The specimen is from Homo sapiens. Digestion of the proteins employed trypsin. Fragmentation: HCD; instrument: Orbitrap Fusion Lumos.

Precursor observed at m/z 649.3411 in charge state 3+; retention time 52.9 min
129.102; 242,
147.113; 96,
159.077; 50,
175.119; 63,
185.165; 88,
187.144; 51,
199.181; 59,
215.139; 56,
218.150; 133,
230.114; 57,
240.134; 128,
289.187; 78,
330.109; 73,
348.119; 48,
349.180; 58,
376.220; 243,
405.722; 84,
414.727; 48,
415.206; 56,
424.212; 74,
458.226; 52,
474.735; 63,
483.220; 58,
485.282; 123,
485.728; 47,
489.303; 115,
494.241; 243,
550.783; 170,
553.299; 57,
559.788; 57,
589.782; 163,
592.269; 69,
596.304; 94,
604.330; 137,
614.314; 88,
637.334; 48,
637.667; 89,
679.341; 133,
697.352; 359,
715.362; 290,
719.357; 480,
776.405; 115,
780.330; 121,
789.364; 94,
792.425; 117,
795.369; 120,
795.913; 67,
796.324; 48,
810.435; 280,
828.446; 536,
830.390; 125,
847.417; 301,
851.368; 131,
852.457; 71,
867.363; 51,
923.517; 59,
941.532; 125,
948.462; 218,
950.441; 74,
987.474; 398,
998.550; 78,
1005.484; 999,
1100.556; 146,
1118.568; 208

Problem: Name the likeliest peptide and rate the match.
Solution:
1. EKGGELTLLGTQDDISAAK (high)

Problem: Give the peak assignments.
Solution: y1-H2O = 129.102; y1 = 147.113; GT internal = 159.077; LT-CO internal = 187.144; LT internal = 215.139; y2 = 218.150; TQ internal = 230.114; b2-H2O = 240.134; y3 = 289.187; b7-H2O^2+ = 349.180; y4 = 376.220; b8-H2O^2+ = 405.722; b8^2+ = 414.727; y8-H2O^2+ = 415.206; y8^2+ = 424.212; y9^2+ = 474.735; b5-H2O = 483.220; y5 = 489.303; y10-H2O^2+ = 494.241; y11-H2O^2+ = 550.783; y11^2+ = 559.788; b6-H2O = 596.304; y6 = 604.330; b6 = 614.314; b7-H2O = 697.352; b7 = 715.362; y7 = 719.357; b8-H2O = 810.435; b8 = 828.446; y8-NH3 = 830.390; y8 = 847.417; b9-H2O = 923.517; b9 = 941.532; y9 = 948.462; y10-H2O = 987.474; b10 = 998.550; y10 = 1005.484; y11-H2O = 1100.556; y11 = 1118.568

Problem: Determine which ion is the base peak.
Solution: Peak m/z 1005.484 -> y10: the last 10 residues (GTQDDISAAK), charge 1+.

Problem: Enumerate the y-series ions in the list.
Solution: y1, y2, y3, y4, y5, y6, y7, y8, y9, y10 and y11.

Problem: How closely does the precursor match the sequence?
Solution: With a calculated m/z of 649.3407, the error comes to +0.5 ppm.

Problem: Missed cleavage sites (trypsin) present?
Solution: After K2; 1 in total.